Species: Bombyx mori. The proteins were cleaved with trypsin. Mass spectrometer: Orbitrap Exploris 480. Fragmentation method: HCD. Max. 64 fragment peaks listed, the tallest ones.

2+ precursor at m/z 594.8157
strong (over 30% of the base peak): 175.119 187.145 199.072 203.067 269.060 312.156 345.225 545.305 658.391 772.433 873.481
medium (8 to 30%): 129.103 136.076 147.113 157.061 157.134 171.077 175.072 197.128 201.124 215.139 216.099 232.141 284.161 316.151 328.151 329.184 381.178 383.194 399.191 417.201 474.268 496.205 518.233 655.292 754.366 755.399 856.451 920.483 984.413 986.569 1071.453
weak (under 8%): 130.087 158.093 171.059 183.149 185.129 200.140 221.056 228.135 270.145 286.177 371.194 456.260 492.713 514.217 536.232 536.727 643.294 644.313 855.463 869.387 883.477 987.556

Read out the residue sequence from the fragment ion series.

From precursor m/z 594.8157 and charge 2+, the neutral mass comes to 1187.617 Da.

Here is the y series, read from the C-terminus and starting from water plus a proton (19.018):
y1 175.119: +156.101 = R
y3 345.225: +170.106 = a mass that would fit A + V, or G + L/I
y4 474.268: +129.043 = E
y5 545.305: +71.037 = A
y6 658.391: +113.086 = L/I
y7 772.433: +114.042 = N
y8 873.481: +101.048 = T
y9 986.569: +113.088 = L/I
Gap from the last y ion to MH+: 202.06 = a mass that would fit D + S

b series, N-terminal residue first, counted from a proton (1.007):
b2 203.067: +202.060 = a mass that would fit A + M, or D + S
b3 316.151: +113.084 = L/I
b4 417.201: +101.050 = T

What the steps support is [gap 202.060]LTNLAE[gap 170.106]R; they leave the rest open. Leu and Ile weigh the same, so both are written L.

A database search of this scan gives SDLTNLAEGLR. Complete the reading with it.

SD accounts for the 202.060 gap (calc. 202.059).
GL accounts for the 170.106 gap (calc. 170.106).
Its calculated mass is 1187.615 Da, and the precursor gives 1187.617.

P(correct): 99%
Annotation: 175.119 y1 | 345.225 y3 | 474.268 y4 | 545.305 y5 | 658.391 y6 | 772.433 y7 | 873.481 y8 | 986.569 y9 | 203.067 b2 | 316.151 b3 | 417.201 b4 | 158.093 y1-17 | 456.260 y4-18 | 855.463 y8-18 | 856.451 y8-17 | 399.191 b4-18 | 514.217 b5-17 | 175.072 a2 | 157.134 internal-LA-28 | 185.129 internal-LA | 187.145 internal-LT-28 | 197.128 internal-LT-18 | 200.140 internal-NL-28 | 215.139 internal-LT | 216.099 internal-TN | 228.135 internal-NL | 329.184 internal-LTN | 371.194 internal-LAEG